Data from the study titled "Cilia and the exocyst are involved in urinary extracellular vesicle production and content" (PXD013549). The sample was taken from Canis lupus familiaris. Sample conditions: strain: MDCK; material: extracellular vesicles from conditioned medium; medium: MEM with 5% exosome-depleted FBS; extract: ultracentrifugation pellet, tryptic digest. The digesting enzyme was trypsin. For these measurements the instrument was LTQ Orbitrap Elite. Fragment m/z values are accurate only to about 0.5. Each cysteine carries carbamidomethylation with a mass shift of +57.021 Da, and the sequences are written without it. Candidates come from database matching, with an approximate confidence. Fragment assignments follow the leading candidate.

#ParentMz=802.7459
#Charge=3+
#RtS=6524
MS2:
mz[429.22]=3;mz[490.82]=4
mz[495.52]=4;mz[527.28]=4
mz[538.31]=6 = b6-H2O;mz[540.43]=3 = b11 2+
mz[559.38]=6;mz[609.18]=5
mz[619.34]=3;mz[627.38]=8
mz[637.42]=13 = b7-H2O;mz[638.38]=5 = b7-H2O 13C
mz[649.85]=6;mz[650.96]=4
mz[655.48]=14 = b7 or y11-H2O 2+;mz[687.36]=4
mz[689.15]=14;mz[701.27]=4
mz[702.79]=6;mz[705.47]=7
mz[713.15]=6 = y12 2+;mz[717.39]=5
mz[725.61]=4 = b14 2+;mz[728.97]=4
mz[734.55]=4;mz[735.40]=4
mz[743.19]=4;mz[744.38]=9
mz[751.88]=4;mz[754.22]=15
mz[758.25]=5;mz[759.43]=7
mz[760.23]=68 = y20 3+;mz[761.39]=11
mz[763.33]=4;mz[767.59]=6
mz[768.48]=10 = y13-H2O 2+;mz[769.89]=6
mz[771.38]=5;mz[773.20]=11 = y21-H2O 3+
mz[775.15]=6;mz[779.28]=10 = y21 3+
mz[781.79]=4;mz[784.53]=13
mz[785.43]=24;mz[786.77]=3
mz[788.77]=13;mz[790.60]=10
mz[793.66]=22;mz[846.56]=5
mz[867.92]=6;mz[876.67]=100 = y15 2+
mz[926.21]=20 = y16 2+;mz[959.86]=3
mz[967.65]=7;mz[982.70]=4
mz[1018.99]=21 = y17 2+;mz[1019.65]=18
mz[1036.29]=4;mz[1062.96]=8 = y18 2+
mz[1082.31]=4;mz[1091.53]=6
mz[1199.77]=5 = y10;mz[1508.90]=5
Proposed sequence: AGPGSWVPTEPKELEENEVIPK
Reliability: probable, 90%
Modified residues: none | Monoisotopic mass: 2405.2115 Da | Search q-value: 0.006 | Source protein: Syndecan 4 (SDC4, A0A8C0TU12) | Position in protein: 97-118 | Species: Canis lupus | Observed mass: 2405.216 Da